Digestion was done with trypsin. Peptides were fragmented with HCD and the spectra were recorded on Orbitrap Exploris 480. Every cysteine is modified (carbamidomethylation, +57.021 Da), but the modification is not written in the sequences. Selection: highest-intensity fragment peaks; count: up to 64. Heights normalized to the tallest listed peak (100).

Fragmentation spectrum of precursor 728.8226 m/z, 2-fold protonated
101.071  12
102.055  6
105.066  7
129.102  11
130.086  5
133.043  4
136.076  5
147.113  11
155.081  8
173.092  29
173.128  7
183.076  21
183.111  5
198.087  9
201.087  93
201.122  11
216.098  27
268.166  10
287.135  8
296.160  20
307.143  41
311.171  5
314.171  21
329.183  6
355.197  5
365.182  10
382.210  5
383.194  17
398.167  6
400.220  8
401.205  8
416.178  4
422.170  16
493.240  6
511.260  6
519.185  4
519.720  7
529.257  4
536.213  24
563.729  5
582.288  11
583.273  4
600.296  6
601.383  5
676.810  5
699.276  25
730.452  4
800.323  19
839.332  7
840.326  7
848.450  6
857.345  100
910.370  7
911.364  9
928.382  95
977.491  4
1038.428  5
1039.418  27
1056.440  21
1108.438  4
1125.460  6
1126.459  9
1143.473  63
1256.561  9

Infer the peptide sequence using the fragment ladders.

The neutral mass of the precursor (m/z 728.8226, 2+) is 1455.631 Da.

y series (read from the C-terminus; start 19.018, water plus a proton):
y1 147.113: +128.095 = K
y2 307.143: +160.030 = C(+57.02)
y3 422.170: +115.027 = D
y4 536.213: +114.043 = N
y5 699.276: +163.063 = Y
y6 800.323: +101.047 = T
y7 857.345: +57.022 = G
y8 928.382: +71.037 = A
y9 1056.440: +128.058 = Q
y10 1143.473: +87.033 = S
y11 1256.561: +113.088 = L/I
From the final y ion to the full peptide (MH+): 200.08 = a gap that fits A + E (order open)

b series (read from the N-terminus; start 1.007, a proton):
b2 201.087: +200.080 = a gap that fits A + E (order open)
b3 314.171: +113.084 = L/I
b4 401.205: +87.034 = S
b5 529.257: +128.052 = Q
b6 600.296: +71.039 = A

These steps get as far as <200.080>LSQAGTYNDCK, leaving the gaps open. Leu and Ile weigh the same, so both are written L.

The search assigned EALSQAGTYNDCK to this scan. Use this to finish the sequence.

200.080 Da is EA, whose residues add up to 200.080.
Total: 1455.630 Da calculated, 1455.631 Da from the precursor.

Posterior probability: 99%
Assignments: 857.345 -> y7, 928.382 -> y8, 201.087 -> b2, 1143.473 -> y10, 307.143 -> y2, 173.092 -> a2, 216.098 -> SQ internal, 1039.418 -> y9-NH3, 699.276 -> y5, 536.213 -> y4, 314.171 -> b3, 1056.440 -> y9, 183.076 -> b2-H2O, 296.160 -> b3-H2O, 800.323 -> y6, 383.194 -> b4-H2O, 422.170 -> y3, 101.071 -> imm(Q), 147.113 -> y1, 582.288 -> b6-H2O, 129.102 -> y1-H2O, 201.122 -> LS internal, 198.087 -> SQ-H2O internal, 1256.561 -> y11, 911.364 -> y8-NH3, 400.220 -> ALSQ internal, 401.205 -> b4, 287.135 -> SQA internal, 840.326 -> y7-NH3, 839.332 -> y7-H2O, 519.720 -> y9-H2O^2, 173.128 -> LS-CO internal, 910.370 -> y8-H2O, 102.055 -> a1, 600.296 -> b6, 1125.460 -> y10-H2O, 329.183 -> LSQ internal, 183.111 -> LS-H2O internal, 311.171 -> LSQ-H2O internal, 136.076 -> imm(Y), 1038.428 -> y9-H2O, 563.729 -> y10-NH3^2, 130.086 -> y1-NH3, 529.257 -> b5, 583.273 -> b6-NH3, 133.043 -> imm(C(cam)), 519.185 -> y4-NH3